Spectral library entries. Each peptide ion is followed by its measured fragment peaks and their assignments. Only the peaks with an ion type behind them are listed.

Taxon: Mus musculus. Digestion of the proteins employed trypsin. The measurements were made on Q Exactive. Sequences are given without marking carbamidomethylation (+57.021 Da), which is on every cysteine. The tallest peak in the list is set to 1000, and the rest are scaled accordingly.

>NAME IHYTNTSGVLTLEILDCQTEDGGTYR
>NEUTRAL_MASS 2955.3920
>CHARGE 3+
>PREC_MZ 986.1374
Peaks
[175.119, 199] (y1);
[187.144, 68] (internal LT-CO);
[215.139, 175] (internal LT);
[243.134, 190] (internal LE);
[251.150, 224] (b2);
[414.214, 80] (b3);
[487.240, 80] (b9++);
[553.273, 765] (y5);
[585.301, 170] (b11-H2O++);
[585.803, 201] (b11-H2O++ M+1);
[594.304, 78] (b11++);
[641.844, 167] (b12-H2O++);
[642.347, 206] (b12-H2O++ M+1);
[668.299, 432] (y6);
[797.345, 278] (y7);
[874.401, 313] (b8);
[898.393, 624] (y8);
[945.480, 88] (a9);
[973.474, 719] (b9);
[1009.427, 67] (y9-NH3);
[1026.449, 173] (y9);
[1086.565, 278] (b10);
[1169.465, 85] (y10-NH3);
[1169.584, 313] (b11-H2O);
[1186.484, 451] (y10);
[1187.606, 72] (b11);
[1188.612, 77] (b11 M+1);
[1282.676, 71] (b12-H2O);
[1300.695, 74] (b12);
[1301.510, 1000] (y11);
[1414.591, 579] (y12);
[1429.738, 220] (b13);
[1527.681, 192] (y13);
[1528.683, 208] (y13 M+1);
[1656.719, 90] (y14)
$$$$
Conf.: near certain, 99%

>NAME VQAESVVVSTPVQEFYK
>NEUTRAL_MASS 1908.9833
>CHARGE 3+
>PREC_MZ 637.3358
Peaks
[136.076, 68] (imm Y);
[147.113, 90] (y1);
[200.139, 87] (a2);
[211.107, 96] (b2-NH3);
[228.134, 160] (b2);
[310.177, 126] (y2);
[325.187, 104] (internal PVQ);
[405.176, 89] (internal QEF);
[454.229, 165] (internal PVQE);
[455.736, 144] (y7++);
[586.285, 122] (y4);
[596.304, 290] (b6-H2O);
[601.300, 90] (internal PVQEF);
[614.313, 151] (b6);
[713.380, 148] (b7);
[714.340, 112] (y5);
[813.413, 303] (y6);
[910.466, 1000] (y7);
[1098.551, 109] (y9);
[1099.546, 122] (y9 M+1)
$$$$
Conf.: near certain, 99%

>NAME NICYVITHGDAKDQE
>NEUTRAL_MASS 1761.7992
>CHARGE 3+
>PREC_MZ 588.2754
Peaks
[133.043, 91] (imm C(cam));
[136.076, 133] (imm Y);
[200.140, 1000] (a2);
[215.139, 164] (internal IT);
[228.135, 114] (b2);
[235.144, 89] (internal YV-CO);
[258.109, 134] (y2-H2O);
[259.093, 81] (y2-NH3);
[263.139, 79] (internal YV);
[296.107, 508] (internal CY-CO);
[324.102, 364] (internal CY);
[423.170, 407] (internal CYV);
[450.197, 131] (y8++);
[500.720, 92] (y9++);
[519.242, 75] (y4);
[557.263, 98] (y10++);
[590.279, 151] (y5);
[606.797, 95] (y11++);
[688.327, 95] (y12++);
[762.327, 275] (y7);
[768.344, 135] (y13++);
[899.386, 287] (y8);
[1000.433, 291] (y9);
[1113.519, 161] (y10);
[1212.588, 90] (y11)
$$$$
Conf.: near certain, 99%

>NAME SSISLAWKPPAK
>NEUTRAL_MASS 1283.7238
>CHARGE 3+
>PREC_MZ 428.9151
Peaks
[130.086, 54] (y1-NH3);
[147.076, 164] (a2);
[147.113, 81] (y1);
[159.092, 147] (imm W);
[175.071, 82] (b2);
[201.123, 235] (y2-NH3);
[218.150, 41] (y2);
[230.129, 27] (internal AW-CO);
[258.124, 53] (internal AW);
[266.150, 40] (internal PPA);
[270.145, 71] (b3-H2O);
[272.160, 61] (internal SLA);
[315.181, 51] (internal WK);
[315.202, 150] (y3);
[363.719, 33] (y6++);
[394.245, 150] (y4-H2O);
[399.237, 68] (y7++);
[412.255, 1000] (y4);
[455.779, 29] (y8++);
[458.240, 34] (internal SLAW);
[499.295, 71] (y9++);
[540.350, 184] (y5);
[726.429, 199] (y6);
[797.467, 283] (y7);
[910.549, 39] (y8);
[997.582, 67] (y9)
$$$$
Conf.: near certain, 99%